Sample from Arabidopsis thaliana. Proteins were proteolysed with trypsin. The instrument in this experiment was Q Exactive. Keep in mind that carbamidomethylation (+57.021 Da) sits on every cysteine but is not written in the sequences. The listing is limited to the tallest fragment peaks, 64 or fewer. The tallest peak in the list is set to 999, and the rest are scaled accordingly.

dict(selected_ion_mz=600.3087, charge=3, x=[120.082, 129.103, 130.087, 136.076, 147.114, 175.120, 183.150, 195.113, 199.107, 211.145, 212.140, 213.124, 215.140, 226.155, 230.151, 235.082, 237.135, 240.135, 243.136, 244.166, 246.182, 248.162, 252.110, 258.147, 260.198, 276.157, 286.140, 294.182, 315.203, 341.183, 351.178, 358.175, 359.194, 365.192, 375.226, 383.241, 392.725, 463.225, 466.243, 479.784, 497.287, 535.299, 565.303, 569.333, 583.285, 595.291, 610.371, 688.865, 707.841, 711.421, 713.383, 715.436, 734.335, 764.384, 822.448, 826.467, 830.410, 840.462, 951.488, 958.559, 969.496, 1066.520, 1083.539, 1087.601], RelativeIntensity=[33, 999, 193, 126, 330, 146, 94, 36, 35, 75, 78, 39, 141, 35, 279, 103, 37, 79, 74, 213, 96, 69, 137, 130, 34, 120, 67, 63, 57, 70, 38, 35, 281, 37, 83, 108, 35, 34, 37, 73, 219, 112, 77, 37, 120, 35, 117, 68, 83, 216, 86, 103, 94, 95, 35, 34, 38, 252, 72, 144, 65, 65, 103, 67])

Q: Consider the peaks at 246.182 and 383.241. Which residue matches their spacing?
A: Here the gap is 137.059, a match for histidine (H) with its residue mass of 137.059.

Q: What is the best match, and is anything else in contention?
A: TKEPLM(+15.99)NEETINHVK (0.99)

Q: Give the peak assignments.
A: y1-H2O (129.103), y1-NH3 (130.087), y1 (147.114), b2-H2O (212.140), b2-NH3 (213.124), b2 (230.151), y2 (246.182), b3-H2O (341.183), NHV internal (351.178), b3 (359.194), INH internal (365.192), y3 (383.241), TINH internal (466.243), y4 (497.287), b5 (569.333), y5 (610.371), y6 (711.421), y7-H2O (822.448), b7 (830.410), y7 (840.462), y8-H2O (951.488), y8 (969.496), y9-NH3 (1066.520), y9 (1083.539)

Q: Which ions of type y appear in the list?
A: y1, y2, y3, y4, y5, y6, y7, y8 and y9.

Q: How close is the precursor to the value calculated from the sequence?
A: The theoretical m/z is 600.3050, which gives an error of +6.2 ppm.

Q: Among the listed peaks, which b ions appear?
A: b2, b3, b5 and b7.

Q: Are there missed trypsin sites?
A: Total missed: 1 (after K2).